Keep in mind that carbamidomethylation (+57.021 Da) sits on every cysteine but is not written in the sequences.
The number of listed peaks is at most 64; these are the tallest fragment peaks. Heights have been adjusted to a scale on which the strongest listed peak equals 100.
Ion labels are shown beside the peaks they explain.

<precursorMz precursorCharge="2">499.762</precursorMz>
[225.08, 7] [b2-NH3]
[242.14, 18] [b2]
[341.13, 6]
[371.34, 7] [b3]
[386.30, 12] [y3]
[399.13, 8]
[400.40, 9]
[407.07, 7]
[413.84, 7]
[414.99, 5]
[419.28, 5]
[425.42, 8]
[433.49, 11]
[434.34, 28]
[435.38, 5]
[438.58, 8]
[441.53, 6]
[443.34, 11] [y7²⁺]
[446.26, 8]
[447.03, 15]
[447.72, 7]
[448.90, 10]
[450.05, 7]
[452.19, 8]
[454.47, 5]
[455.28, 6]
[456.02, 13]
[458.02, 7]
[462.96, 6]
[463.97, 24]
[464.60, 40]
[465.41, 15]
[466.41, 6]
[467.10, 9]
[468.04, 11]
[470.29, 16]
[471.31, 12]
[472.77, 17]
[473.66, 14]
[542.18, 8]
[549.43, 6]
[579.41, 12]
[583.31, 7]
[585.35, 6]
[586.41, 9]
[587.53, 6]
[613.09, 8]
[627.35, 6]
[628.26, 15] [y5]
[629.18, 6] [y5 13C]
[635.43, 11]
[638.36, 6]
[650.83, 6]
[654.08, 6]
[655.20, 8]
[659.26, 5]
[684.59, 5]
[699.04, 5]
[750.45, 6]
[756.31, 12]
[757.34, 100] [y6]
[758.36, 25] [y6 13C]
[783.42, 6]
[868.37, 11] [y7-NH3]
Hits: {"IQEELNSR(+10)": "95%"}
Modifications: a heavy SILAC label on R8
Calculated monoisotopic mass: 997.5068 Da
Bond coverage: 4 of 7
Residues the ladder does not order: E4-L5, N6-R8

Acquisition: The material is from Homo sapiens. Conditions of this sample: strain: RPE-1; material: cell lysate; extract: GFP nanotrap immunoprecipitation; silac channels: GFP (light), GFP-SNX3 (medium), GFP-SNX12 (heavy). Digestion was done with trypsin. Precursors were fragmented using CID; instrument: LTQ Orbitrap Velos. Fragment masses are of low resolution, good to about 0.5 m/z.